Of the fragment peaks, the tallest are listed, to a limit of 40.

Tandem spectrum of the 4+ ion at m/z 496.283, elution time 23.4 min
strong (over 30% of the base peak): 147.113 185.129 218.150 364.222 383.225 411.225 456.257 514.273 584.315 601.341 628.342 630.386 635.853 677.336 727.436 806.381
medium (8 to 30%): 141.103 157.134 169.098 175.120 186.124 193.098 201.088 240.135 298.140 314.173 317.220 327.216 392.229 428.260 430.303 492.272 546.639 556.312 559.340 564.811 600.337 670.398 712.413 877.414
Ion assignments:
- 147.113: y1 +K
- 218.150: y2 +A
- 317.220: y3 +V
- 430.303: y4 +I
- 559.340: y5 +E
- 630.386: y6 +A
- 727.436: y7 +P
- 364.222: y7^2
- 564.811: y11^2
- 600.337: y12^2 +A
- 635.853: y13^2 +A
- 327.216: b3 +RVA
- 456.257: b4 +E
- 584.315: b5 +Q
- 712.413: b6 +K
- 392.229: b7^2 +A
- 492.272: b9^2 +AE
- 628.342: b12^2 +SGK
- 383.225: b7-18^2
- 428.260: a4
- 141.103: internal PA-28
- 169.098: internal PA
- 186.124: internal GK
- 201.088: internal AE
- 298.140: internal PAE
- 314.173: internal AEI
- 411.225: internal PAEI
Top candidate: RVAEQKAAESGKPAEIVAK
ID confidence: 0.99
Chemical formula: C85H148N26O28; Calculated mass: 1981.0956 Da; Explained intensity: 73%; Cleavages seen: 14 of 18; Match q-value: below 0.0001; Order taken from the database: R1-A3, S10-K12

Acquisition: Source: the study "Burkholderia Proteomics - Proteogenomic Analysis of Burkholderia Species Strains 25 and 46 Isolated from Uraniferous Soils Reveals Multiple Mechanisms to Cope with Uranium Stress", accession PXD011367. Organism of origin: Burkholderia sp. H5.7(2011). Sample conditions: strain: SRS-46; genome: SAMN08567954; material: cells; treatment: uranyl nitrate; dose: 1000 µM uranium; time: 1 day; medium: 4 M medium with 0.04% yeast extract. Proteins were cut into peptides with trypsin. Instrument used: Q Exactive.